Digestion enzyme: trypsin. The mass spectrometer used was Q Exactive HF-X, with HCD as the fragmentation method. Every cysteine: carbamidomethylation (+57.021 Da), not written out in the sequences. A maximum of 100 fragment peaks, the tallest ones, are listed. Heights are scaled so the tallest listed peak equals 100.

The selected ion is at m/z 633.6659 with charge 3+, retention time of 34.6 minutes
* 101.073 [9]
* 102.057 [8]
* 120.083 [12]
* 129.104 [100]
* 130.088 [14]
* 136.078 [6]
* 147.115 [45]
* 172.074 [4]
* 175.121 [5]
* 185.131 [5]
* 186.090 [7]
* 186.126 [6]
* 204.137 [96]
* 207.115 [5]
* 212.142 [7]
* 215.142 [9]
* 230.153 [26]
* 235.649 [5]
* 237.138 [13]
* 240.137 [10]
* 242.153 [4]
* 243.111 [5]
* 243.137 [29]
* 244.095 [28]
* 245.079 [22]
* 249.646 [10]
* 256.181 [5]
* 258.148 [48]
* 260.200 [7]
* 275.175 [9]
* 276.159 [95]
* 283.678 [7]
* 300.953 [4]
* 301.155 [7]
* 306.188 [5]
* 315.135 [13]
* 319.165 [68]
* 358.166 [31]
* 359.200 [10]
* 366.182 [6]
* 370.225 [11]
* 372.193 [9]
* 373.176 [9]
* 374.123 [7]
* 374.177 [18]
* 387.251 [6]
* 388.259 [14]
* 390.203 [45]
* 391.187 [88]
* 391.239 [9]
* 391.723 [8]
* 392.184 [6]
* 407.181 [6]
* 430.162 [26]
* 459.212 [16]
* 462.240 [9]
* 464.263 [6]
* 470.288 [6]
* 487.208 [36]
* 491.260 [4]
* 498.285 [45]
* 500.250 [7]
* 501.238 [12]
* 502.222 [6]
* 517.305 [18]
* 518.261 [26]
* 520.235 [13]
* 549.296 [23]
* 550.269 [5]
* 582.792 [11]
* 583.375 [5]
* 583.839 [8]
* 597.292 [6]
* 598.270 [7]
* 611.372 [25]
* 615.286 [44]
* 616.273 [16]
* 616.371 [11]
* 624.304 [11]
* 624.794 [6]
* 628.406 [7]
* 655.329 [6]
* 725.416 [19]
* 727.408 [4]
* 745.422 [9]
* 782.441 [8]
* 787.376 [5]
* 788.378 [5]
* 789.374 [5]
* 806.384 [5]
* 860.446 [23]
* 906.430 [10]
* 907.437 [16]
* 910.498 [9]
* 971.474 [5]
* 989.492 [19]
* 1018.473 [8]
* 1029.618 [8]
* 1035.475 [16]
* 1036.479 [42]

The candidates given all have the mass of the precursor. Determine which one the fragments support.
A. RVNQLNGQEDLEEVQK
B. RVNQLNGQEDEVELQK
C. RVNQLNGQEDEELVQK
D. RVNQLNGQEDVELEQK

Best fit: B
Count the b and y ions that match: 15 for A, 18 for B, 16 for C and 16 for D.

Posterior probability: 99%
Peak identities: 129.10 (y1-H2O) | 258.15 (y2-NH3) | 147.12 (y1) | 498.29 (b4) | 358.17 (internal-EVE) | 430.16 (internal-GQED) | 611.37 (b5) | 860.45 (y7) | 989.49 (y8) | 725.42 (b6) | 517.31 (y4) | 388.26 (y3) | 130.09 (y1-NH3) | 315.14 (internal-GQE) | 120.08 (b2-NH3++) | 616.37 (y5) | 370.23 (b3) | 249.65 (b4++) | 275.18 (y2) | 101.07 (immonium Q) | 910.50 (b8) | 745.42 (y6) | 391.72 (b7++) | 102.06 (immonium E) | 782.44 (b7) | 374.12 (internal-EDE) | 470.29 (a4) | 971.47 (y8-H2O) | 306.19 (b5++) | 550.27 (y9-H2O++) | 256.18 (b2) | 583.38 (a5) | 727.41 (y6-H2O)
Probably co-isolated: TKETDDIWEK (2+), giving 230.15 (b2) | 276.16 (y2) | 359.20 (b3) | 462.24 (y3) | 906.43 (y7) | 1035.48 (y8)